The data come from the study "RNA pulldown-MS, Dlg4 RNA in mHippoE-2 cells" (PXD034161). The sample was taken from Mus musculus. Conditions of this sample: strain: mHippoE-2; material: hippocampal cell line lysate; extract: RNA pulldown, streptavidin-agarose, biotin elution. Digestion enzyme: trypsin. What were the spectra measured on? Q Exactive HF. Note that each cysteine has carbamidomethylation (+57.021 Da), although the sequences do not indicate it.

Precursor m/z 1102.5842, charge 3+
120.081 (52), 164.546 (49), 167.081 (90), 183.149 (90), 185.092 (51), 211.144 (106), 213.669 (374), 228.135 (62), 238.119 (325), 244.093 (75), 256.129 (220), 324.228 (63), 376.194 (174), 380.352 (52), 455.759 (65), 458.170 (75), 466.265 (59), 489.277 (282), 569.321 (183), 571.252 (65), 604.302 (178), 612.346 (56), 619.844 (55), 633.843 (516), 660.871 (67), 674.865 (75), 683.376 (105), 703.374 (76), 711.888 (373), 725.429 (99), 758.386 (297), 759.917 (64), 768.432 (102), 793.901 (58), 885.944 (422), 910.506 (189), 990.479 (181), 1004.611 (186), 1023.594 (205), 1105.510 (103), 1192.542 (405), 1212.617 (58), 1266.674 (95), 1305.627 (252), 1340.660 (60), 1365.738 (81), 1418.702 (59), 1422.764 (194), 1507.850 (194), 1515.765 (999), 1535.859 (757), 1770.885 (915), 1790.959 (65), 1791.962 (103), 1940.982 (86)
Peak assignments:
  376.194 y3
  489.277 y4
  604.302 y5
  703.374 y6
  990.479 y9
  1105.510 y10
  1192.542 y11
  1305.627 y12
  1418.702 y13
  1515.765 y14
  758.386 y14++
  793.901 y15++
  1770.885 y17
  885.944 y17++
  1940.982 y19
  612.346 b6
  725.429 b7
  910.506 b9
  455.759 b9++
  1023.594 b10
  569.321 b11++
  1266.674 b12
  633.843 b12++
  1365.738 b13
  683.376 b13++
  1422.764 b14
  711.888 b14++
  1535.859 b15
  768.432 b15++
  1790.959 b18
  674.865 b13-NH3++
  759.917 b15-NH3++
  1507.850 a15
  167.081 internal PS-H2O
  183.149 internal PL-CO
  185.092 internal PS
  211.144 internal PL
  228.135 internal LN
  238.119 internal PSA-H2O
  244.093 internal NE
  256.129 internal PSA
  324.228 internal PIL
  466.265 internal PSAPI
  1791.962 b18 isotope
Top hit: RPLSASLGQLNEVGLPSAPILSDESAVDLSNR
Conf.: almost certain
Other candidates: none close
Chemical formula: C141H237N41O50
Precursor mass error: +1.4 ppm
Matched intensity: 89%
Cleavages seen: 20 of 31
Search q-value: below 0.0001
Measured neutral mass: 3304.731 Da
Order taken from the database: R1-S6, G8-Q9, P16-S17, E24-A26, S30-R32